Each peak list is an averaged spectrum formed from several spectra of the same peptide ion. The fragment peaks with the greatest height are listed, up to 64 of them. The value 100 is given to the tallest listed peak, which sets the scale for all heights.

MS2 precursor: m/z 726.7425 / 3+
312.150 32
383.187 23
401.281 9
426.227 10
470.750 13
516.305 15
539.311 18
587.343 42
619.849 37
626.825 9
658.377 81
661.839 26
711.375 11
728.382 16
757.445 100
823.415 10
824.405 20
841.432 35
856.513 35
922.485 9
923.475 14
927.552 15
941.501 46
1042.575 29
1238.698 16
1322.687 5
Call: PTLNLSTNVPVDAVVAADILR [0.99]
Bonds covered: 12 of 20
Peak annotations: y3 +ILR 401.281, y4 +D 516.305, y5 +A 587.343, y6 +A 658.377, y7 +V 757.445, y8 +V 856.513, y9 +A 927.552, y10 +D 1042.575, y12 +PV 1238.698, y12²⁺ 619.849, b4 426.227, b5 +L 539.311, b8 +STN 841.432, b13 1322.687, b8-H2O 823.415, b8-NH3 824.405, b9-H2O 922.485, b9-NH3 923.475, internal PVD 312.150, internal PVDA 383.187

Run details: Derived from Zea mays. Note that fragmentation was by CID.